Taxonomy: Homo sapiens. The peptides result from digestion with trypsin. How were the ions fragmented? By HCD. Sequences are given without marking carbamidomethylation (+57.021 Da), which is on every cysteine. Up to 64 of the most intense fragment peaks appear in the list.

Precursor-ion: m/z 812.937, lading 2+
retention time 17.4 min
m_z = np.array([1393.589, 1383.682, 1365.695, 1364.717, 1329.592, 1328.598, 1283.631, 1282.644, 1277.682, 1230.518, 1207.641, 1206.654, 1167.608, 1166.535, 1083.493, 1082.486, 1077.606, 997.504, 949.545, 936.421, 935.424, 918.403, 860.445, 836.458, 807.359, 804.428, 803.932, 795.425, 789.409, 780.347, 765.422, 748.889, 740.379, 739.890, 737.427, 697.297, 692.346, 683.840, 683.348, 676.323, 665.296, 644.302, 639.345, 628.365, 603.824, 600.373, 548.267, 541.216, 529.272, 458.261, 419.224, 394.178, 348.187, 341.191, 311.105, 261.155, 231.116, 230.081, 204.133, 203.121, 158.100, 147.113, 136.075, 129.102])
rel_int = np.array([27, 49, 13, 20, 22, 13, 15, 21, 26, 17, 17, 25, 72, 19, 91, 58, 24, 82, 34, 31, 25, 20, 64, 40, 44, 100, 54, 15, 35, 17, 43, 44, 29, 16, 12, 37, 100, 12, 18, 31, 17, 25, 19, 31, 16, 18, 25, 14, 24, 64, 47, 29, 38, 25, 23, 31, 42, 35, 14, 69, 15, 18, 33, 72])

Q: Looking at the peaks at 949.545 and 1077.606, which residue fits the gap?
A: The step is 128.061; glutamine (Q) has residue mass 128.059 and matches it.

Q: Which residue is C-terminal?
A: Lysine, symbol K.

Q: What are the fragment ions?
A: 147.11 y1, 261.16 y2, 348.19 y3, 419.22 y4, 548.27 y5, 676.32 y6, 789.41 y7, 860.45 y8, 997.50 y9, 1167.61 y11, 1282.64 y12, 1383.68 y13, 692.35 y13^2+, 748.89 y14^2+, 458.26 b4, 628.37 b6, 765.42 b7, 836.46 b8, 949.55 b9, 1077.61 b10, 1206.65 b11, 603.82 b11^2+, 1277.68 b12, 639.35 b12^2+, 1364.72 b13, 739.89 b14^2+, 129.10 y1-18, 740.38 y14-17^2+, 600.37 a6, 737.43 a7, 803.93 prec-18^2+, 804.43 prec-17^2+

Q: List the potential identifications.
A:
- KITDGLHALQEASNK (prob. 0.99)
Another precursor seems to contribute: MVYM(ox)FQYDSTHGK [z=2] - 204.13 y2, 231.12 b2, 341.19 y3, 394.18 b3, 529.27 y5, 541.22 b4, 644.30 y6, 807.36 y7, 935.42 y8, 1082.49 y9